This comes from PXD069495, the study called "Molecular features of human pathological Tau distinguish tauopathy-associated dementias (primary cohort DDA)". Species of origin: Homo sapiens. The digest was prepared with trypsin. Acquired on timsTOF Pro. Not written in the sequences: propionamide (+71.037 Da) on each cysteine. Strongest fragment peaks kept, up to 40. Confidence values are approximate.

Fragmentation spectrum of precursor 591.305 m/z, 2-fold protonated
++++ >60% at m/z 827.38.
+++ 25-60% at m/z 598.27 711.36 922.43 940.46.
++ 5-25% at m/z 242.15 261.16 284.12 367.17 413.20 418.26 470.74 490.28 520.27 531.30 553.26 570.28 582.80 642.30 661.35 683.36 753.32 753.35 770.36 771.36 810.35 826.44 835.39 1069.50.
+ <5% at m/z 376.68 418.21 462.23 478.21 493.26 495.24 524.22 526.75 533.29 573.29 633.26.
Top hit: AAVLGQFQHPN (confidence 99%)
Modified residues: none
Formula: C53H80N16O15
Intensity explained: 49%
Cleavages seen: 7 of 10
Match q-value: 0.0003
Precursor neutral mass: 1180.595 Da
Termini: one end was not made by the enzyme
Stretches of unproven order: H9-N11
Peak assignments: y7+ at 827.38, y8+ at 940.46, y7-NH3+ at 810.35, y3+ at 367.17, y5+ at 642.30, y6+ at 770.36, internal FQH at 413.20, y6-NH3+ at 753.32, y8++ at 470.74, parent-NH3++ at 582.80, y9++ at 520.27, b3+ at 242.15, y8-NH3++ at 462.23, y4+ at 495.24